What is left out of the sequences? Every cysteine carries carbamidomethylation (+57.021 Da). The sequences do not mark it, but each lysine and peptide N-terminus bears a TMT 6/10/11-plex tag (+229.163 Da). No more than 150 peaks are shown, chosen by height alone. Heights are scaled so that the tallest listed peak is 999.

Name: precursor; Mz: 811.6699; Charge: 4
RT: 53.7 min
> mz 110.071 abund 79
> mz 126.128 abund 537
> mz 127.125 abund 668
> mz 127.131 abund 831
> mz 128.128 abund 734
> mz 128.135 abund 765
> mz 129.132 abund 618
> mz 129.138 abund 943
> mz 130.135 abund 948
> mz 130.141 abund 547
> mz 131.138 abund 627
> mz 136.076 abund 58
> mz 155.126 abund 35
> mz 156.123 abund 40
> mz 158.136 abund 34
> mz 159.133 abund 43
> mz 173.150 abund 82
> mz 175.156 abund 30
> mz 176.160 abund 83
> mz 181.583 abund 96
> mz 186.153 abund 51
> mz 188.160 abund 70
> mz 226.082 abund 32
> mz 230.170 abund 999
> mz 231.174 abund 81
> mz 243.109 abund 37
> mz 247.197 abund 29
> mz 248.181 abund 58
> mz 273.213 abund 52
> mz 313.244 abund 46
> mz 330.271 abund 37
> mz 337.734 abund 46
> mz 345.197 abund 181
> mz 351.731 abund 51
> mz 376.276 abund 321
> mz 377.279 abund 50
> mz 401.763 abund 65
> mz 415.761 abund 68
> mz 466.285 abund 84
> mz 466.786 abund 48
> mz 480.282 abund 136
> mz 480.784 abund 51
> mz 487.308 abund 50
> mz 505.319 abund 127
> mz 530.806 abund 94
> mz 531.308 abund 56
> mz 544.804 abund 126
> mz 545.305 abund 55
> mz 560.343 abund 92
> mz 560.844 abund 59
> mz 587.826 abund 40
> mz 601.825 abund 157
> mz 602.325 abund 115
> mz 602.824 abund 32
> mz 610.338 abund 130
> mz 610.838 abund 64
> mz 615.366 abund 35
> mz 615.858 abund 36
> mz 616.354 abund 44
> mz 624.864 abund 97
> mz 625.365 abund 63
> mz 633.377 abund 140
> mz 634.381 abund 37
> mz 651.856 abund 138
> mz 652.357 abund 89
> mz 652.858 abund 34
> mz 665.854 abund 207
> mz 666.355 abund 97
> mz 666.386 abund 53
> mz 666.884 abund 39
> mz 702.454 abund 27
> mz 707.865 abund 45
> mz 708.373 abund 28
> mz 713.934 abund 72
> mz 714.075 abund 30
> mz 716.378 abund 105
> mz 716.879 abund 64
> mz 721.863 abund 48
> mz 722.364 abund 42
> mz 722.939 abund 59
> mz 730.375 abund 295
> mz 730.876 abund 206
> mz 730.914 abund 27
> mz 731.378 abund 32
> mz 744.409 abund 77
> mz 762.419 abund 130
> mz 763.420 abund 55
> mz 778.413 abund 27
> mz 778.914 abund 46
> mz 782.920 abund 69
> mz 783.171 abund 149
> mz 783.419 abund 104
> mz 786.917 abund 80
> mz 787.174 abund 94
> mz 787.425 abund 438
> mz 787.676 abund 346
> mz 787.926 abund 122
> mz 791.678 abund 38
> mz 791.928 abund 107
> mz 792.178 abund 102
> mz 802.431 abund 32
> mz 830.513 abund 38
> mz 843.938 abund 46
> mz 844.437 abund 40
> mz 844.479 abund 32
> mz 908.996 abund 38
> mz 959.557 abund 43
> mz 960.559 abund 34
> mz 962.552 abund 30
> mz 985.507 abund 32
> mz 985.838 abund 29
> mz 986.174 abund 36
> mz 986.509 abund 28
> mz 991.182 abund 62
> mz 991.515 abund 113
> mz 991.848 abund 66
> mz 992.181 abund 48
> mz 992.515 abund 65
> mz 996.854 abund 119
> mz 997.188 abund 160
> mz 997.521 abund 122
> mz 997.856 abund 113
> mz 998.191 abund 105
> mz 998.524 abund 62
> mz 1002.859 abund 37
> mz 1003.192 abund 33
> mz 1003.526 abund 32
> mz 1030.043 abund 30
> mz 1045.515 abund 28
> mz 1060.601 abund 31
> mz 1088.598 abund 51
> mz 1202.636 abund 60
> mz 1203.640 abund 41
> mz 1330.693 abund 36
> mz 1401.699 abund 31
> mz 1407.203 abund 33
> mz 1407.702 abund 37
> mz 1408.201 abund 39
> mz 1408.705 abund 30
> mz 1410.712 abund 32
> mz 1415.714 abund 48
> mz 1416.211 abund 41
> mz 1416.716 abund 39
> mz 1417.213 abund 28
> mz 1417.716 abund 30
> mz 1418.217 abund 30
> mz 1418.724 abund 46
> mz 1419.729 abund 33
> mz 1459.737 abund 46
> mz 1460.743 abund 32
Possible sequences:
  DKQEENQELNQT[Phospho]EKEQEK (prob. 99%)
Modifications: phosphorylation on T12; Error: +0.8 ppm; Cleavages seen: 16 of 17; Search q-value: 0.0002; Source protein: PRE-binding protein (PF3D7_1011800, Q8IJS7); Measured neutral mass: 3242.650 Da
Assignments: 126.128 [reporter ion], 127.125 [reporter ion], 127.131 [reporter ion], 128.128 [reporter ion], 128.135 [reporter ion], 129.132 [reporter ion], 129.138 [reporter ion], 130.135 [reporter ion], 130.141 [reporter ion], 131.138 [reporter ion], 230.170 [whole tag], 231.174 [whole tag 13C], 243.109 [int(NQ)], 345.197 [b1], 351.731 [b2 2+], 376.276 [y1], 377.279 [y1 13C], 415.761 [b3 2+], 480.282 [b4 2+], 480.784 [b4 2+ 13C], 487.308 [y2-H2O], 505.319 [y2], 544.804 [b5 2+], 545.305 [b5 2+ 13C], 560.343 [y5 2+], 560.844 [y5 2+ 13C], 601.825 [b6 2+], 602.325 [b6 2+ 13C], 602.824 [b6 2+ 13C2], 615.366 [y3-H2O], 615.858 [y6-H2O 2+], 616.354 [y3-NH3], 624.864 [y6 2+], 625.365 [y6 2+ 13C], 633.377 [y3], 634.381 [y3 13C], 665.854 [b7 2+], 666.355 [b7 2+ 13C], 666.386 [y7-H3PO4 2+], 666.884 [y7-H3PO4 2+ 13C], 702.454 [b2], 721.863 [b8-NH3 2+], 722.364 [b8-NH3 2+ 13C], 730.375 [b8 2+], 730.876 [b8 2+ 13C], 731.378 [b8 2+ 13C2], 744.409 [y4-H2O], 762.419 [y4], 763.420 [y4 13C], 786.917 [b9 2+], 787.174 [precursor-H3PO4 4+], 787.425 [y9-H3PO4 2+], 787.926 [y9-H3PO4 2+ 13C], 830.513 [b3], 843.938 [b10 2+], 844.437 [b10 2+ 13C], 959.557 [b4], 960.559 [b4 13C], 1060.601 [a5], 1088.598 [b5], 1202.636 [b6], 1203.640 [b6 13C], 1330.693 [b7], 1459.737 [b8], 1460.743 [b8 13C]

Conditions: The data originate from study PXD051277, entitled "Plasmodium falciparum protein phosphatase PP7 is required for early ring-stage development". The origin of the sample is Plasmodium falciparum 3D7. Sample details: strain: 3D7 DiCre PP7-HA:loxP; material: schizonts (saponin-lysed parasite pellet); medium: RPMI 1640 with Albumax II in human erythrocytes; extract: SMOAC phosphopeptide enrichment, basic reversed-phase fractionation; tmt channels: vehicle (DMSO) vs rapamycin-induced PP7 disruption, 5 each; fraction: fraction 4. Cleaved with trypsin. Instrument and fragmentation method: Orbitrap Eclipse, HCD.